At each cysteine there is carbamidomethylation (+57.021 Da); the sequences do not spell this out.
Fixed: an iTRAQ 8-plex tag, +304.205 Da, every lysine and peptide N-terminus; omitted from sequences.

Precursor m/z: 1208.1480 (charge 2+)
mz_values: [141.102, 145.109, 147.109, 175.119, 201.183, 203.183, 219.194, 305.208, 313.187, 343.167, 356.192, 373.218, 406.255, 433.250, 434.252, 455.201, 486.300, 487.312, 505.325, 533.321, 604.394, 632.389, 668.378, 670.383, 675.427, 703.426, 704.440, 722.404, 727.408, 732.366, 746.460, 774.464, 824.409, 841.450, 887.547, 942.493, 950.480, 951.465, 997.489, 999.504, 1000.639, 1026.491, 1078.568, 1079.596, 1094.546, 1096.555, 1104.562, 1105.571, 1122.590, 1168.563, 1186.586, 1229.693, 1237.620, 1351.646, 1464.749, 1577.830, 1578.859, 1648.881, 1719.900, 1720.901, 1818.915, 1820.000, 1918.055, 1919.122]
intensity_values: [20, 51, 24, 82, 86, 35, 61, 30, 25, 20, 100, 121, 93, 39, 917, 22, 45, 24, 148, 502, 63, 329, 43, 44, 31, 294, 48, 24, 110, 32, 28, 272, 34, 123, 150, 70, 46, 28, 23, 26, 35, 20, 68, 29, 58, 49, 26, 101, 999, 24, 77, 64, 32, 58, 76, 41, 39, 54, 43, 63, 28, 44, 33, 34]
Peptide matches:
* EVVAALLNDPM(ox)TNGPSLPTR [99%]
Modified residues: oxidation on M11
Elemental formula: C97[13C]7H175N28[15N]O34S
Theoretical neutral mass: 2414.2782 Da
Mass error: +1.3 ppm
Explained intensity: 78%
Bonds covered: 15 of 19
Protein: Uncharacterized protein (PTTT1_LOCUS37177, A0A8J9TAU0)
Protein positions: 25-44
Protein's organism: Phaeodactylum tricornutum
Measured neutral mass: 2414.281 Da
Order not fixed by the main ion series: N8-D9, P10-M11, P15-S16, P18-T19
Assignments: 175.119 is y1 | 373.218 is y3 | 486.300 is y4 | 670.383 is y6 | 727.408 is y7 | 841.450 is y8 | 942.493 is y9 | 1186.586 is y11 | 434.252 is b1 | 533.321 is b2 | 632.389 is b3 | 703.426 is b4 | 774.464 is b5 | 887.547 is b6 | 1000.639 is b7 | 1229.693 is b9 | 356.192 is y3-NH3 | 1122.590 is y11-CH4SO | 1168.563 is y11-H2O | 1237.620 is y12-CH4SO | 1351.646 is y13-CH4SO | 1577.830 is y15-CH4SO | 1719.900 is y17-CH4SO | 406.255 is a1 | 505.325 is a2 | 604.394 is a3 | 675.427 is a4 | 1720.901 is y17-CH4SO iso1

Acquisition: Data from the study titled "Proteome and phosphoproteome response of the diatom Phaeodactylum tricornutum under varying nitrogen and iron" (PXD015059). The specimen is from Phaeodactylum tricornutum. The sample: material: cells. Proteins were subjected to digestion with trypsin. MS/MS acquired on LTQ Orbitrap Velos.